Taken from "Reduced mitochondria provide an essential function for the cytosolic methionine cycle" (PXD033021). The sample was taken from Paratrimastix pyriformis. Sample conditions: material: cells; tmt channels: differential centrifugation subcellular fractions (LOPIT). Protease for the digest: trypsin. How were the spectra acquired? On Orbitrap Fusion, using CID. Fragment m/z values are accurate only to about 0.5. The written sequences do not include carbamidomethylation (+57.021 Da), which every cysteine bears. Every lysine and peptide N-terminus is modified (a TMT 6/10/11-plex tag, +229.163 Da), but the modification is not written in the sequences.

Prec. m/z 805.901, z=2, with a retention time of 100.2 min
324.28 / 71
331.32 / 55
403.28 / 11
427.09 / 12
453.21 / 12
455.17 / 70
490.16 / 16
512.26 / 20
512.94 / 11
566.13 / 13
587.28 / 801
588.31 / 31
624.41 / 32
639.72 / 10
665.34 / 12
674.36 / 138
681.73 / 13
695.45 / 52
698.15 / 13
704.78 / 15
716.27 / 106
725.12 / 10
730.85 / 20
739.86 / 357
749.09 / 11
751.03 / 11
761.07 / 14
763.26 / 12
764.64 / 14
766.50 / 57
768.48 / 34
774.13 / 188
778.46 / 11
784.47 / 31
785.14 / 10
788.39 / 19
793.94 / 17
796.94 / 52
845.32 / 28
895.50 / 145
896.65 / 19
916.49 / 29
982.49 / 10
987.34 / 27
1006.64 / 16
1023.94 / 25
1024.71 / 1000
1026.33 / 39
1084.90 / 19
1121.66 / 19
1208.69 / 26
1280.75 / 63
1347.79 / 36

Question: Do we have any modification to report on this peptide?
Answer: No, nothing to report.

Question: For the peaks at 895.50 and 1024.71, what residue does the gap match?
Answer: With a residue mass of 129.04, glutamate (E) matches the gap of 129.21.

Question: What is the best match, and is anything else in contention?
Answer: TPPVAAEEPPEMGG
Estimated confidence: very strong, 99%

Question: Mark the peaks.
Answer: 587.28 (y_6), 716.27 (y_7), 845.32 (y_8), 916.49 (y_9), 987.34 (y_10), 1280.75 (y_13), 331.32 (b_1), 624.41 (b_4), 695.45 (b_5), 766.50 (b_6), 895.50 (b_7), 1024.71 (b_8), 1347.79 (b_11), 796.94 (precursor-H2O^2+), 588.31 (y_6 13C), 896.65 (b_7 13C)